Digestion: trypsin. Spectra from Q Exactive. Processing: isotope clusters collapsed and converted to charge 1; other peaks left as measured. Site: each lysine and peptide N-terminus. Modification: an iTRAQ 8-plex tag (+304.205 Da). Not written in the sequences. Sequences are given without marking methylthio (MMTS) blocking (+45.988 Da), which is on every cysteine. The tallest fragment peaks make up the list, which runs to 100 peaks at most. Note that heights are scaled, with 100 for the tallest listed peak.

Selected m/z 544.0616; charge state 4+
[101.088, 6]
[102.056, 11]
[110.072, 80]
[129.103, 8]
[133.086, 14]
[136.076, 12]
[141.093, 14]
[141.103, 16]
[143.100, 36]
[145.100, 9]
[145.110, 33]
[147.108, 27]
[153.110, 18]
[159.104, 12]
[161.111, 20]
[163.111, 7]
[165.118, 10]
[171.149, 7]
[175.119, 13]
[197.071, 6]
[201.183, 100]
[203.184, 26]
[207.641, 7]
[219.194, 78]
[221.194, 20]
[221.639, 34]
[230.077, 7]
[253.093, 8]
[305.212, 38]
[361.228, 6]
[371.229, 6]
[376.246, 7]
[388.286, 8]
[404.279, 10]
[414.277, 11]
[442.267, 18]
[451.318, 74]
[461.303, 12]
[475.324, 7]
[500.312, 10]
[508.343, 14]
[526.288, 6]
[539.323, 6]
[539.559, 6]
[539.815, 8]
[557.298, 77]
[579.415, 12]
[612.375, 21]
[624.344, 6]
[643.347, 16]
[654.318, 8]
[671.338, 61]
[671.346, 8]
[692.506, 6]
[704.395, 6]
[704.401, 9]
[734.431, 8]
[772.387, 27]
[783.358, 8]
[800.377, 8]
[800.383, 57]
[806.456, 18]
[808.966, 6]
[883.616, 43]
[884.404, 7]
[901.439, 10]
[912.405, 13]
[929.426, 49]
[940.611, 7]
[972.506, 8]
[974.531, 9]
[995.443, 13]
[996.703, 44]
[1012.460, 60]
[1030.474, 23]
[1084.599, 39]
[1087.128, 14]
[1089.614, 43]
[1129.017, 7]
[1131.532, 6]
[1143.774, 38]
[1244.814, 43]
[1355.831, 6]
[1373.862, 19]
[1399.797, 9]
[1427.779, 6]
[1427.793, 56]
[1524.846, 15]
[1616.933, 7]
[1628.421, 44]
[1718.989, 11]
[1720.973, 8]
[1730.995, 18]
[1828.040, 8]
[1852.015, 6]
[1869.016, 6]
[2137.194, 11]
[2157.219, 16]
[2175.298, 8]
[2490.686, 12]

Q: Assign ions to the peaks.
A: 102.056 [immonium E], 110.072 [immonium H], 221.639 [b1²⁺], 230.077 [int DN], 305.212 [whole tag], 414.277 [a1], 442.267 [b1], 451.318 [y1], 539.559 [precursor-H2O⁴⁺], 539.815 [precursor-NH3⁴⁺], 557.298 [b2], 643.347 [a3], 654.318 [b3-NH3], 671.338 [b3], 772.387 [a4], 783.358 [b4-NH3], 800.383 [b4], 883.616 [y2], 912.405 [b5-NH3], 929.426 [b5], 996.703 [y3], 1012.460 [b6-H2O], 1030.474 [b6], 1087.128 [precursor²⁺], 1143.774 [y4], 1244.814 [y5], 1373.862 [y6], 1616.933 [y8]

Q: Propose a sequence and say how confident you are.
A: HDNEETFLKK (99%)

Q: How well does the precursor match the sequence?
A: The calculated m/z equals 544.0650; accordingly, the error equals -6.2 ppm.

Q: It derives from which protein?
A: Albumin (ALB, P02768), residues 152 to 161.

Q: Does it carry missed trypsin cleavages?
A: 1 missed: after K9.